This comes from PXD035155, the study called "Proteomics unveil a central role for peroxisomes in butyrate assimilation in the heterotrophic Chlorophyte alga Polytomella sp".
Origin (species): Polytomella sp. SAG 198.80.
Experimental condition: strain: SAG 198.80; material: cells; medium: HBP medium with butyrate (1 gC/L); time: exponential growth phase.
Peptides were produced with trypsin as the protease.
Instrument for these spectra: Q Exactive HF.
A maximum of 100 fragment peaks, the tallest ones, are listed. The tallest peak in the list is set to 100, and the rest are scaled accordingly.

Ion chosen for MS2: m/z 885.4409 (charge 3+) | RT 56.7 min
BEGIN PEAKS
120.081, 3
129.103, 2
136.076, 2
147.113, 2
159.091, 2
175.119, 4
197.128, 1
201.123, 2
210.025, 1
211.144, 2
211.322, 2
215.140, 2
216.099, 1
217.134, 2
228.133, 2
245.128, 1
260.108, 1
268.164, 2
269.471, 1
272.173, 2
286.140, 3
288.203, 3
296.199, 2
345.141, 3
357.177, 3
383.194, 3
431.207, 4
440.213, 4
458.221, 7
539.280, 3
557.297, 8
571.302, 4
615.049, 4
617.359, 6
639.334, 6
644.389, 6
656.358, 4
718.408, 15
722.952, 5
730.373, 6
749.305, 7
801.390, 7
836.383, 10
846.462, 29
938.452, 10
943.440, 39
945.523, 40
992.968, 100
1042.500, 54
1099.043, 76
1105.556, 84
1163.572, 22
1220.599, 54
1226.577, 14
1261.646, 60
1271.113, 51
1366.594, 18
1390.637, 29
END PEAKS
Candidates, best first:
1. ITDGALVVVDC[Carbamidomethyl]VEGVC[Carbamidomethyl]VQTETVLR and a sodium ion in place of a proton (+21.982 Da), position not fixed by the fragments (confidence 0.90)
Protein: Elongation factor Tu, chloroplastic (PPAR00522_LOCUS3207, A0A6U0UDS7)
Position in protein: 121-144
Observed mass: 2653.301 Da
Fragment annotation:
ion	m/z
y17^2	992.968
y9	1105.556
y19^2	1099.043
y11	1261.646
y22^2	1220.599
y18^2	1042.500
y23^2	1271.113
y8	945.523
y16^2	943.440
y7	846.462
y6	718.408
y14^2	836.383
b5	458.221
y5	617.359
b6	571.302
y1	175.119
b5-H2O	440.213
internal-DGAL	357.177
y2	288.203
internal-VQ	228.133
b2	215.140
internal-TV	201.123
b2-H2O	197.128